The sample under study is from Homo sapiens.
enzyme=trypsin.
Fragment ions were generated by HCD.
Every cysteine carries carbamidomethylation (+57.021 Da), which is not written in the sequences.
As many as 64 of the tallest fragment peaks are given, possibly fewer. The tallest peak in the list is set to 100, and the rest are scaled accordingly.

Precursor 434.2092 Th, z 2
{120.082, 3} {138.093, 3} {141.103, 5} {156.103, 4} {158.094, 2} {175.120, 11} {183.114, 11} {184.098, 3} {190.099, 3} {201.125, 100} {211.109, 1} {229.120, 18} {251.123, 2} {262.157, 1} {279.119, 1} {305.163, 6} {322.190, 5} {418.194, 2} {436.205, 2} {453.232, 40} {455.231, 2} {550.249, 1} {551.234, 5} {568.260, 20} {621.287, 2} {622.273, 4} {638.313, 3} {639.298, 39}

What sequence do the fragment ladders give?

Given a precursor m/z of 434.2092 and a charge of 2+, the neutral mass equals 866.404 Da.

y series read C-terminus first; origin at water plus a proton (19.018):
y1 175.120: +156.102 = R
y2 322.190: +147.070 = F
y3 453.232: +131.042 = M
y4 568.260: +115.028 = tentatively D
y5 639.298: +71.038 = A
Last y -> MH+ (whole peptide): 228.11 = tentatively D + L/I, or E + V, or M + P, order unknown

These steps get as far as <gap 228.11>A<gap 115.028>MFR, leaving the gaps open.

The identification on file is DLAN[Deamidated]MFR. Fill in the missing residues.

DL weighs 228.111, for the gap of 228.11.
N[Deamidated] weighs 115.027, for the gap of 115.028.
Whole peptide: calculated 866.396 Da, measured 866.404.

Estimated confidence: almost certain
Explained peaks: 120.082: immonium F; 158.094: y1-NH3; 175.120: y1; 201.125: a2; 211.109: b2-H2O; 229.120: b2; 251.123: internal-MF-CO; 279.119: internal-MF; 305.163: y2-NH3; 322.190: y2; 436.205: y3-NH3; 453.232: y3; 550.249: y4-H2O; 551.234: y4-NH3; 568.260: y4; 622.273: y5-NH3; 639.298: y5